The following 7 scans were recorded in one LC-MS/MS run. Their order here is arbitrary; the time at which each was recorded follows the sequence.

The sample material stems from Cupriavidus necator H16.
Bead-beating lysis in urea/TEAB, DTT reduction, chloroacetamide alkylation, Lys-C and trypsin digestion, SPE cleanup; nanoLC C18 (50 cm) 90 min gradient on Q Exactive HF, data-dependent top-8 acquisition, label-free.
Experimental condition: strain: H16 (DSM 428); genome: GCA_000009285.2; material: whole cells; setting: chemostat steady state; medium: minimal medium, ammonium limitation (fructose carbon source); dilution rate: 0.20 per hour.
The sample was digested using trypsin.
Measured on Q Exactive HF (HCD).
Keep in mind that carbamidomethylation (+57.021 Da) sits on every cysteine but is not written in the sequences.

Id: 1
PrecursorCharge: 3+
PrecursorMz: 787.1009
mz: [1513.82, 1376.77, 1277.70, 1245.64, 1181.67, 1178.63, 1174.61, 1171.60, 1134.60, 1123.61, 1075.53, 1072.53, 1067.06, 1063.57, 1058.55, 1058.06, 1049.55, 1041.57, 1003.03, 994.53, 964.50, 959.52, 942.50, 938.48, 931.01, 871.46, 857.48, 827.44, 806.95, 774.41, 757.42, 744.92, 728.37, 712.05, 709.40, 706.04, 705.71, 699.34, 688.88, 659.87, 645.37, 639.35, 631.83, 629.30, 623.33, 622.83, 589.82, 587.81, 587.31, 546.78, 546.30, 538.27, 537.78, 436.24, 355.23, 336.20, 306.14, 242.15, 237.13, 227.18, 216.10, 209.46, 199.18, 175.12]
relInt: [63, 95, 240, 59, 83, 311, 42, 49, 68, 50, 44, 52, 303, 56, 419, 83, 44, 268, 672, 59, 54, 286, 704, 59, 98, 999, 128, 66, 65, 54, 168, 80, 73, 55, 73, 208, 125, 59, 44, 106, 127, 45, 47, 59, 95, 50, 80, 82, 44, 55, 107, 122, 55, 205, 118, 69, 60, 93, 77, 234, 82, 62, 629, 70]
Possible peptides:
1. LLQSGFTVHVVHVAPEVSGQVR (99%)
Explained peaks: y1 175.12; a2 199.18; int(QS) 216.10; b2 227.18; int(VH) 237.13; int(LQ) 242.15; int(GFT) 306.14; int(VHV) 336.20; b3 355.23; y8^2 436.24; y5 546.30; y11^2 589.82; y12^2 639.35; y6 645.37; b12^2 659.87; y13^2 688.88; b13^2 709.40; b14^2 744.92; y14^2 757.42; y7 774.41; y15^2 806.95; y16^2 857.48; y8 871.46; y17^2 931.01; y9 942.50; y18^2 959.52; y19^2 1003.03; y10 1041.57; y20-18^2 1058.06; y20-17^2 1058.55; y20^2 1067.06; y21^2 1123.61; y11 1178.63; b11 1181.67; y12 1277.70; y13 1376.77; y14 1513.82
Recorded at 39.4 min

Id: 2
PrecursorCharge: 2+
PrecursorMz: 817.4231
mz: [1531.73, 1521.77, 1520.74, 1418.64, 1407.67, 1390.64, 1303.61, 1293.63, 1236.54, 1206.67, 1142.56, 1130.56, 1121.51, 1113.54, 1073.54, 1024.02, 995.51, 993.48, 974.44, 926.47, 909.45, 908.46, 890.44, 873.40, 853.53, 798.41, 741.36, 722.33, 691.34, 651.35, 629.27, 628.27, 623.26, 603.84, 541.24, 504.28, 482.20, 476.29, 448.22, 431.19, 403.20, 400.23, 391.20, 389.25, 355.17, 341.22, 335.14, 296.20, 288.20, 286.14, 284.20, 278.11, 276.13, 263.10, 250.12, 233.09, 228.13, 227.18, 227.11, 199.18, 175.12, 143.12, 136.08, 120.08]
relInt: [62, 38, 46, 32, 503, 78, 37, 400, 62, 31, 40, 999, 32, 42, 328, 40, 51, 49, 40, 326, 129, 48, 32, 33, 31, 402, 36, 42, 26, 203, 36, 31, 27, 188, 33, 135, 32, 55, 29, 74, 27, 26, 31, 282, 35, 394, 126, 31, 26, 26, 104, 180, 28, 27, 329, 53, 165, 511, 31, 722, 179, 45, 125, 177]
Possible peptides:
1. ILNYGFQFFDTLR (99%)
Explained peaks: imm. F 120.08; imm. Y 136.08; y1 175.12; a2 199.18; b2 227.18; int(LN) 228.13; int(NY-28) 250.12; int(FD) 263.10; int(FQ) 276.13; int(NY) 278.11; y2 288.20; int(NYG) 335.14; b3 341.22; y3 389.25; y6-17^2 391.20; int(LNYG) 448.22; a4 476.29; int(NYGF) 482.20; b4 504.28; y5 651.35; b6-17 691.34; y6 798.41; y7-18 908.46; y7-17 909.45; y7 926.47; y8 1073.54; b9-17 1113.54; b9 1130.56; y10 1293.63; y11-17 1390.64; y11 1407.67; y12 1520.74
Probably mixed in: LLGIDFTMLSGEAGHA/2 at m/z 816.41, with y2 227.11; b3 284.20; y4 355.17; y6 541.24; y7 628.27; y8 741.36
Recorded at 63.9 min

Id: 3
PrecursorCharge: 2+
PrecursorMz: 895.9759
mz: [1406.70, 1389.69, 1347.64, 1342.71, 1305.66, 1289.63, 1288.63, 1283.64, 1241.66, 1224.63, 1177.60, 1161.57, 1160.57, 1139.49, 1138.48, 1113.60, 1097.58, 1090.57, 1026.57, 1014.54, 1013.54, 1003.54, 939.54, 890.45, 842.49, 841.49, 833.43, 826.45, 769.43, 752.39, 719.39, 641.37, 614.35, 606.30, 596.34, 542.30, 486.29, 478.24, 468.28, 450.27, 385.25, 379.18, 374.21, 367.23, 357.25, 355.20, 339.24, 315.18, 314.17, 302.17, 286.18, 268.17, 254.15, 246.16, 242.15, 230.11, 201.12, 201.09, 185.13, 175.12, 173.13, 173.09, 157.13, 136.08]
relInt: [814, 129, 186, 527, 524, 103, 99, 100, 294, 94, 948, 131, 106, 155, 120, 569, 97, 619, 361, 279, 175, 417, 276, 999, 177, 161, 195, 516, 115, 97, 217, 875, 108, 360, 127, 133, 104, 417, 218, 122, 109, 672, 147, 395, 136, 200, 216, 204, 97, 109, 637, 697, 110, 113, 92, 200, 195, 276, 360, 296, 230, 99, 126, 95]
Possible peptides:
1. IATVTQSSLGNLQVGM(+15.99)R (99%)
Explained peaks: a2 157.13; int(AT) 173.09; int(TV-28) 173.13; y1 175.12; b2 185.13; int(TV) 201.12; int(TQ) 230.11; int(LQ) 242.15; b3-18 268.17; b3 286.18; int(TVT) 302.17; y3-64 315.18; a4 357.25; b4-18 367.23; y3 379.18; b4 385.25; b5-18 468.28; y4 478.24; b5 486.29; y5-64 542.30; b6-18 596.34; y5 606.30; b6 614.35; y6 719.39; y7-64 769.43; y8-64 826.45; y7 833.43; y8 890.45; y9-64 939.54; y9 1003.54; y10-64 1026.57; y10 1090.57; y11-64 1113.60; y11-17 1160.57; y11-17+i 1161.57; y11 1177.60; y12-64 1241.66; y12-17 1288.63; y12-17+i 1289.63; y12 1305.66; y13-64 1342.71; y13 1406.70
Recorded at 39.5 min

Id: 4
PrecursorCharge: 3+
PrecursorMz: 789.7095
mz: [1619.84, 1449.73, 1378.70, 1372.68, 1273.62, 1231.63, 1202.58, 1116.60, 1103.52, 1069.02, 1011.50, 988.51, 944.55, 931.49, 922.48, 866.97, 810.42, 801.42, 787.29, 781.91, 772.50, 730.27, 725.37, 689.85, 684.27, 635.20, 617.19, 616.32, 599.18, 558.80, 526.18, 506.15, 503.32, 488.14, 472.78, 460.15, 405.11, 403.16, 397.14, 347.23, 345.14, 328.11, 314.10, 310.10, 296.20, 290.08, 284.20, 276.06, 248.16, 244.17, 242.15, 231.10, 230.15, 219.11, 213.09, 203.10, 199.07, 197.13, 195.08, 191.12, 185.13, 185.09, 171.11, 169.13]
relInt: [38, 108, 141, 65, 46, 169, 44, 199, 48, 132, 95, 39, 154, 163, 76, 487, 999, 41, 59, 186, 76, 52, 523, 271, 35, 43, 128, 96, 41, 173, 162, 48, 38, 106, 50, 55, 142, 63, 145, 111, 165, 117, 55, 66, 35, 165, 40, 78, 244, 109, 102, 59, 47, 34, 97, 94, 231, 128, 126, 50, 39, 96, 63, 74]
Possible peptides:
1. ETDCELGLAFDGDGDRLGVVTK (99%)
Explained peaks: int(LG) 171.11; int(LA) 185.13; int(AF-28) 191.12; a2 203.10; b2-18 213.09; int(AF) 219.11; y2-18 230.15; b2 231.10; int(GLA) 242.15; y2 248.16; int(DC) 276.06; int(LGL) 284.20; int(CE) 290.08; b3-18 328.11; y3 347.23; int(CEL) 403.16; int(DCE) 405.11; y9^2 472.78; b4-18 488.14; y5 503.32; b4 506.15; y11^2 558.80; y12^2 616.32; b5-18 617.19; b5 635.20; y13^2 689.85; y14^2 725.37; b6-18 730.27; y7 772.50; y15^2 781.91; b7-18 787.29; y16-18^2 801.42; y16^2 810.42; y17^2 866.97; y18-18^2 922.48; y18^2 931.49; y9 944.55; y19^2 1011.50; y20^2 1069.02; y11 1116.60; y12 1231.63; y13 1378.70; y14 1449.73; y16 1619.84
Recorded at 47.6 min

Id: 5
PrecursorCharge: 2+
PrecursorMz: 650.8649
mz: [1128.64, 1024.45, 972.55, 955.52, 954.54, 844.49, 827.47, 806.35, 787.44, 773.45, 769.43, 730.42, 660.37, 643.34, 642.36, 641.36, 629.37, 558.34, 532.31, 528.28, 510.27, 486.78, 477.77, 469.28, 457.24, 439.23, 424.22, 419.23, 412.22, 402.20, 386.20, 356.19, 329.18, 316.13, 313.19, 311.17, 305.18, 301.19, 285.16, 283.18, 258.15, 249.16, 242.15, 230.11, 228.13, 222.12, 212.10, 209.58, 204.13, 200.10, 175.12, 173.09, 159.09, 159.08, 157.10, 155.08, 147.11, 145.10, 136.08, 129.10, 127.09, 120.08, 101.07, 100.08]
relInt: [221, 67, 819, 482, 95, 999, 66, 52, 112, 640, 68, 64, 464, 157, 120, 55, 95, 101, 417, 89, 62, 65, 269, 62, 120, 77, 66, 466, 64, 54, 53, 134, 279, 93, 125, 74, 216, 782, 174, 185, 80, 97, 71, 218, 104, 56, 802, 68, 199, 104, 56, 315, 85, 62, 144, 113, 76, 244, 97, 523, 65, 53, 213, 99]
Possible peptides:
1. ATGVQALQINTGK (99%)
Explained peaks: imm. Q 101.07; y1-18 129.10; a2 145.10; y1 147.11; b2-18 155.08; int(GV) 157.10; int(TG) 159.08; b2 173.09; int(QA) 200.10; y2 204.13; b3-18 212.10; int(VQ) 228.13; b3 230.11; int(LQ) 242.15; int(TGV) 258.15; int(GVQ) 285.16; a4 301.19; y3 305.18; b4-18 311.17; int(QAL) 313.19; b4 329.18; int(QIN) 356.19; int(TGVQ) 386.20; y4-17 402.20; y4 419.23; b5-18 439.23; b5 457.24; int(LQIN) 469.28; y9-18^2 477.77; y9^2 486.78; b6-18 510.27; b6 528.28; y5 532.31; b7 641.36; y6-17 643.34; y6 660.37; b8 769.43; y7 773.45; y8-17 827.47; y8 844.49; y9-18 954.54; y9-17 955.52; y9 972.55; y11 1128.64
Probably mixed in: WEYQSAQGNTGTAAQIAR/3 at m/z 651.31, with y1 175.12; b2 316.13; y5 558.34; y6 629.37; y7 730.42; y8 787.44
Recorded at 32.8 min

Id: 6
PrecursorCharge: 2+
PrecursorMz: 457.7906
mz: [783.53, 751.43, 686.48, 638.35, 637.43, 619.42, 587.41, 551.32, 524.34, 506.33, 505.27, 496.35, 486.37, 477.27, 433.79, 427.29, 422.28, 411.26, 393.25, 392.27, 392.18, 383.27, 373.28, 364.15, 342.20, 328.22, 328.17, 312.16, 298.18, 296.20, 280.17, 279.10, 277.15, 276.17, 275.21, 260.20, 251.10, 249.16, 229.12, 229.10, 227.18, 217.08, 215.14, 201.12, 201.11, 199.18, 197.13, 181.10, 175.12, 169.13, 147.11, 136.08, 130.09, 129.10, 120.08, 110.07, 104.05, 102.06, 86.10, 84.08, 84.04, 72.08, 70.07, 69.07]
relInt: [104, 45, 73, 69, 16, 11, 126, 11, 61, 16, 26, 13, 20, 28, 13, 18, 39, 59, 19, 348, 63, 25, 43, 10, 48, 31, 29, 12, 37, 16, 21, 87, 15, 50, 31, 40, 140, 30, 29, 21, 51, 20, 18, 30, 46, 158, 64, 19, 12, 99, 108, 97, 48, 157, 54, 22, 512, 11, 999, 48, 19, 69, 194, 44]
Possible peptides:
1. MPVTILLK (99%)
Explained peaks: imm. P 70.07; imm. V 72.08; imm. K-17 84.08; imm. L/I 86.10; imm. M 104.05; y1-18 129.10; y1-17 130.09; y1 147.11; int(PV-28) 169.13; int(PV) 197.13; a2 201.11; int(VT) 201.12; int(TI) 215.14; b2 229.10; y2 260.20; int(PVT-18) 280.17; int(PVT) 298.18; b3 328.17; int(TIL) 328.22; y3 373.28; y7-18^2 383.27; y7^2 392.27; int(PVTI) 411.26; int(VTIL) 427.29; y4 486.37; int(PVTIL) 524.34; y5 587.41; int(PVTILL) 637.43; y6 686.48; y7 783.53
Probably mixed in: IIDYIISEFKK/3 at m/z 456.93, with b2 227.18; y2 275.21; b3 342.20; y3 422.28; b4 505.27; y4 551.32; y5 638.35; y6 751.43
Recorded at 46.5 min

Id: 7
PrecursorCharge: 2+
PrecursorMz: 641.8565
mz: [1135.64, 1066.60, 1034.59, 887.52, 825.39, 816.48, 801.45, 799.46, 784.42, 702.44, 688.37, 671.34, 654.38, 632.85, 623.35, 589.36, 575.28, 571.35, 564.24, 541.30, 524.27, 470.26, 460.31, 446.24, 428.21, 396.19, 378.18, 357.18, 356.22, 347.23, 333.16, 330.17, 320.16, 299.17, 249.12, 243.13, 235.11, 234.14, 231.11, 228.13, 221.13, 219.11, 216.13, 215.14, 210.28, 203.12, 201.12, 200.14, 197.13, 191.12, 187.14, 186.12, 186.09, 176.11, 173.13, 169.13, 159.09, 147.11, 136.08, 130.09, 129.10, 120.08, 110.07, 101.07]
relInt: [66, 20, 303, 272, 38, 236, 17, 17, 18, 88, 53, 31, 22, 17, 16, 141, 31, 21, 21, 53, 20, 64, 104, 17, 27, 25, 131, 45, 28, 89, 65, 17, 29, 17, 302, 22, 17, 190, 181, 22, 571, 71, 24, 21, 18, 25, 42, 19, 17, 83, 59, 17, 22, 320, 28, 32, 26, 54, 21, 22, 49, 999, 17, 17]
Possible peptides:
1. FTFANIELISK (99%)
Explained peaks: imm. F 120.08; y1-18 129.10; y1-17 130.09; y1 147.11; int(IS-28) 173.13; int(FA-28) 191.12; int(NI-28) 200.14; int(IS) 201.12; int(IE-28) 215.14; y2-18 216.13; int(FA) 219.11; a2 221.13; int(NI) 228.13; b2-18 231.11; y2 234.14; int(IE) 243.13; b2 249.12; int(ANI) 299.17; int(TFA) 320.16; int(FAN) 333.16; y3 347.23; int(IEL) 356.22; int(NIE) 357.18; b3-18 378.18; b3 396.19; int(ANIE) 428.21; int(FANI) 446.24; y4 460.31; int(NIEL) 470.26; b5-17 564.24; y5-18 571.35; y5 589.36; p-18^2 632.85; y6 702.44; y7-17 799.46; y7 816.48; y8 887.52; y9 1034.59; y10 1135.64
Recorded at 55.0 min